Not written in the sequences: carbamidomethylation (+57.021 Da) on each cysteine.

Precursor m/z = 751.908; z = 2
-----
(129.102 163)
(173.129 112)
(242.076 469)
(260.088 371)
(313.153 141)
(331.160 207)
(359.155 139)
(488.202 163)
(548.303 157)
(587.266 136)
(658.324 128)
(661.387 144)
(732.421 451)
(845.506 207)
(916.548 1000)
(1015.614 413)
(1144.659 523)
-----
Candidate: DSGVEVAIALKEGSK [near certain, 99%]
Chemical formula: C64H111N17O24 | Monoisotopic mass: 1501.7988 Da | Intensity explained: 92% | Backbone bonds with an ion: 8 of 14 | Measured neutral mass: 1501.801 Da | Order not shown by the fragments: D1-G3, K11-K15
Fragment matches: {"129.102": "y(1)-H2O", "242.076": "b(3)-H2O", "260.088": "b(3)", "331.160": "a(4)", "359.155": "b(4)", "488.202": "b(5)", "548.303": "y(5)", "587.266": "b(6)", "661.387": "y(6)", "732.421": "y(7)", "845.506": "y(8)", "916.548": "y(9)", "1015.614": "y(10)", "1144.659": "y(11)"}

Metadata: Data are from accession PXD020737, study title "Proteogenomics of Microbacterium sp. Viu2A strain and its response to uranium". Taxonomy: Microbacterium sp. Sample details: strain: Viu2A. The peptides come from proteins digested with trypsin. Spectra from Q Exactive HF.